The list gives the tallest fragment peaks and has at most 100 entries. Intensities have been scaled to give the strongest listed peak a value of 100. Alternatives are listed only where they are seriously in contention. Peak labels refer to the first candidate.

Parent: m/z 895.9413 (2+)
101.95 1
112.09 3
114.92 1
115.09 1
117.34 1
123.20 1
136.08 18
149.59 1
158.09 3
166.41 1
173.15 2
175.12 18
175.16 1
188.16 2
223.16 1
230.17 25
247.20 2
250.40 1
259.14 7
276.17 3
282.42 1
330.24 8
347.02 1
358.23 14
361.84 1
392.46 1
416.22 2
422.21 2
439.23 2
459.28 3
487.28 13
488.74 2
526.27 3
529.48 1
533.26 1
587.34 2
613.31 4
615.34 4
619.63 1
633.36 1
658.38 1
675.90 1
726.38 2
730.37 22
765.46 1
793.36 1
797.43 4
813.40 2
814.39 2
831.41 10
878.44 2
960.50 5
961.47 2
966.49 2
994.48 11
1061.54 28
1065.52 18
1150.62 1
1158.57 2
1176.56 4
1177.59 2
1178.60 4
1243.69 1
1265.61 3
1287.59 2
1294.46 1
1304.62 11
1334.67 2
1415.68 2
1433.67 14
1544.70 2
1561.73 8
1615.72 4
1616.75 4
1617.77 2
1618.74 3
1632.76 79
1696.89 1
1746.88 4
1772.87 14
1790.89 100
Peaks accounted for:
mz,ion
175.12,y1 +R
276.17,y2 +T
439.23,y3 +Y
526.27,y4 +S
613.31,y5 +S
726.38,y6 +L
797.43,y7 +A
960.50,y8 +Y
1061.54,y9 +T
1176.56,y10 +D
1304.62,y11 +Q
1433.67,y12 +E
358.23,b1 +(tmt)-Q
487.28,b2 +E
615.34,b3 +Q
730.37,b4 +D
831.41,b5 +T
994.48,b6 +Y
1065.52,b7 +A
1178.60,b8 +L
1265.61,b9 +S
158.09,y1-NH3
259.14,y2-NH3
422.21,y3-NH3
1158.57,y10-H2O
1287.59,y11-NH3
1415.68,y12-H2O
813.40,b5-H2O
814.39,b5-NH3
1334.67,b10-H2O
330.24,a1
459.28,a2
587.34,a3
1790.89,p
112.09,Imm-R-NH3
136.08,Imm-Y
230.17,whole tag
ID: (tmt)-QEQDTYALSSYTR - confident, 99%
Formula: C74[13C]4H120N19[15N]O28; Error: -0.3 ppm; Bond coverage: 12 of 12; From protein: Acetyl-CoA acetyltransferase, mitochondrial (Acat1, Q8QZT1); Residues: 206-218; Taxon: Mus musculus; Neutral mass: 1789.868 Da

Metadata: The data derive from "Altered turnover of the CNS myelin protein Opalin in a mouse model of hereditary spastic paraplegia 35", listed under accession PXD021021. The biological material was derived from Mus musculus. Conditions of this sample: material: brain myelin; mixed conditions: wild type and FA2H knockout at 6, 13 and 17 months. Digestion enzyme: trypsin. These spectra were measured on LTQ Orbitrap Velos. Fragment peaks have been charge-reduced to 1+ wherever their charge could be determined.